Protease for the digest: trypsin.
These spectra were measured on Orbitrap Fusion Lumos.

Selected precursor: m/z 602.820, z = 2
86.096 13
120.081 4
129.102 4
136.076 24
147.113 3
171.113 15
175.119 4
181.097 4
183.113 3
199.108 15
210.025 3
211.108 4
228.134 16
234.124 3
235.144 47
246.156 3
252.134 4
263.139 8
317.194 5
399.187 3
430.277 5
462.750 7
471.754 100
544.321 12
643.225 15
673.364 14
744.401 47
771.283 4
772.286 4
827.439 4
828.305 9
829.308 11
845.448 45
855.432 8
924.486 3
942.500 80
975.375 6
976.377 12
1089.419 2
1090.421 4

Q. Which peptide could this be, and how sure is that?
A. YVPTAENLAAR
Confidence: very strong, 99%
Not ruled out: none close

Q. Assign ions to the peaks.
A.
175.119	y1+
246.156	y2+
317.194	y3+
430.277	y4+
544.321	y5+
673.364	y6+
744.401	y7+
845.448	y8+
942.500	y9+
471.754	y9++
263.139	b2+
827.439	y8-H2O+
924.486	y9-H2O+
462.750	y9-H2O++
235.144	a2+
171.113	internal PT-CO
181.097	internal PT-H2O
199.108	internal PT
228.134	internal NL
399.187	internal PTAE
86.096	immonium L/I
136.076	immonium Y